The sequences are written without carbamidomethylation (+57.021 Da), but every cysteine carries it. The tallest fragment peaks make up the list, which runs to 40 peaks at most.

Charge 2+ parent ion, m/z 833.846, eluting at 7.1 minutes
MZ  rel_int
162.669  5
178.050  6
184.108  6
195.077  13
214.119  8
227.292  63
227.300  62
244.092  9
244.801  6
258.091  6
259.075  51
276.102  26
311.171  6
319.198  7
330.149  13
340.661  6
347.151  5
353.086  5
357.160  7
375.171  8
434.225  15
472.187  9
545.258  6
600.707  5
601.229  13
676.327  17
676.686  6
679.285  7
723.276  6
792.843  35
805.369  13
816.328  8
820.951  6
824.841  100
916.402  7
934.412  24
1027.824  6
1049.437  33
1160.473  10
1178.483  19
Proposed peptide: QM[Oxidation]VNEDEENQDTAK
Match probability: 0.99
Elemental formula: C64H103N19O31S; Share of listed intensity explained: 59%; Source protein: Nexilin (NEXN, Q0ZGT2); Residues: 287-300
Fragment matches: 214.119 (internal-VN), 244.092 (internal-NE), 258.091 (b2-H2O), 259.075 (b2-NH3), 276.102 (b2), 311.171 (b3-CH4SO), 319.198 (y3), 357.160 (b3-H2O), 375.171 (b3), 434.225 (y4), 472.187 (b4-NH3), 545.258 (y5-NH3), 601.229 (b5-NH3), 676.327 (y6), 805.369 (y7), 824.841 (parent-H2O^2), 916.402 (y8-H2O), 934.412 (y8), 1049.437 (y9), 1160.473 (y10-H2O), 1178.483 (y10)

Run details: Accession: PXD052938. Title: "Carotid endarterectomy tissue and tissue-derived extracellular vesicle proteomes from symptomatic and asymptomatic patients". The sample was obtained from Homo sapiens. Proteolysis: trypsin. MS instrument: Orbitrap Exploris 480 | fragmentation: HCD.